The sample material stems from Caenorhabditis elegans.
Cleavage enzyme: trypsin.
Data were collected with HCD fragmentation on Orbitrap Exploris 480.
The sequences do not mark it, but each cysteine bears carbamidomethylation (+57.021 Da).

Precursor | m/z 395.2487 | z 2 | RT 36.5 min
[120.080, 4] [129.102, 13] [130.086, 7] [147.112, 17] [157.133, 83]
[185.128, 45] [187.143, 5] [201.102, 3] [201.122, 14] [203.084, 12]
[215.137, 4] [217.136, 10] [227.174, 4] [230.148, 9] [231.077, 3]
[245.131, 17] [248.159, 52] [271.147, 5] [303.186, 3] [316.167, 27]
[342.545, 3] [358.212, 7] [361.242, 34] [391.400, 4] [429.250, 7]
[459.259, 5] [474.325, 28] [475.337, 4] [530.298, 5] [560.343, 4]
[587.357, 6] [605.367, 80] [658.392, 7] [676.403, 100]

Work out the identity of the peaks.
{"147.112": "y1", "248.159": "y2", "361.242": "y3", "474.325": "y4", "605.367": "y5", "303.186": "y5^2", "676.403": "y6", "185.128": "b2", "316.167": "b3", "429.250": "b4", "129.102": "y1-H2O", "130.086": "y1-NH3", "230.148": "y2-H2O", "587.357": "y5-H2O", "658.392": "y6-H2O", "157.133": "a2", "187.143": "internal LT-CO", "203.084": "internal AM", "215.137": "internal LT", "217.136": "internal ML-CO", "227.174": "internal LL", "245.131": "internal ML", "358.212": "internal MLL", "459.259": "internal MLLT"}

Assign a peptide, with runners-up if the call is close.
* LAMLLTK, 99%

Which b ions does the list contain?
b2, b3 and b4.